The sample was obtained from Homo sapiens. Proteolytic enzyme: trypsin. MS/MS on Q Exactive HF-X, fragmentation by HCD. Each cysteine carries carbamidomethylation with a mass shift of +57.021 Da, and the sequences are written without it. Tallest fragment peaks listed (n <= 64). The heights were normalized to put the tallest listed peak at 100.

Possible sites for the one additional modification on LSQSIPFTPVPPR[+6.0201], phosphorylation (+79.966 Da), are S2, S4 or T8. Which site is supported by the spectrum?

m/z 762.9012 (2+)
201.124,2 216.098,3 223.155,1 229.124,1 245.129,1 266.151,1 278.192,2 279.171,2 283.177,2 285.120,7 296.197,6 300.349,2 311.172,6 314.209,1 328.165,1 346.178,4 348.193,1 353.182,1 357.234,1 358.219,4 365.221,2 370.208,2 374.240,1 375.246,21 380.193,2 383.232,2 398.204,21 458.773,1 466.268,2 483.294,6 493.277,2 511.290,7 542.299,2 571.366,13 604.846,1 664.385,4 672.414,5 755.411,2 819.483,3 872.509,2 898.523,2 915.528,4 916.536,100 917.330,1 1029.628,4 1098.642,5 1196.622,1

Modification site S4, peptide LSQS[+79.9663]IPFTPVPPR[+6.0201]. S4 fits b2 at 201.124 and y10 at 1196.622; the alternative, S2, fails to. Ion evidence (y6 at 672.414, y8 at 916.536 and y9 at 1029.628) fits S4, not T8.

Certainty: 0.99
Peak labels: 916.536: y8; 398.204: b4-98; 375.246: y3; 571.366: y5; 511.290: b5-98; 311.172: b3-18; 672.414: y6; 1098.642: y10-98; 358.219: y3-17; 346.178: int PFT; 1029.628: y9; 819.483: y7; 216.098: int SQ; 278.192: y2; 201.124: b2; 755.411: b7-98; 542.299: int PFTPV; 898.523: y8-18; 1196.622: y10; 245.129: int PF; 328.165: int PFT-18; 458.773: y8^2+; 357.234: y3-18